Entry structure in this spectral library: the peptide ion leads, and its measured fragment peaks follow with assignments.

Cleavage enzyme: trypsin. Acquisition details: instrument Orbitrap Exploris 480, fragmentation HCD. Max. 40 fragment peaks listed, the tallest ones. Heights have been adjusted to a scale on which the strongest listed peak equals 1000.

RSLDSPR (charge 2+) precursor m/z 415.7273
129.104 124
136.077 90
140.083 96
147.114 99
157.110 139 (y1-H2O)
158.093 112 (y1-NH3)
175.120 434 (y1)
199.120 78
227.116 45 (b2-NH3)
255.147 319 (y2-NH3)
272.173 83 (y2)
274.133 41
305.671 52
323.161 68
329.196 71
341.196 54 (y3-H2O)
357.226 65 (b3)
359.206 910 (y3)
379.210 76
386.206 74
400.269 105
400.724 137
406.725 120 (p-H2O²⁺)
407.217 608 (p-NH3²⁺)
454.244 43 (b4-H2O)
455.228 190 (b4-NH3)
472.254 1000 (b4)
474.234 44 (y4)
508.255 80
531.292 56 (a5)
541.277 43 (b5-H2O)
542.263 61 (b5-NH3)
553.359 43
559.286 427 (b5)
587.320 140 (y5)
645.317 45
656.341 81 (b6)
657.326 46 (y6-NH3)
674.352 433 (y6)
771.404 177
Confidence in the match: 0.99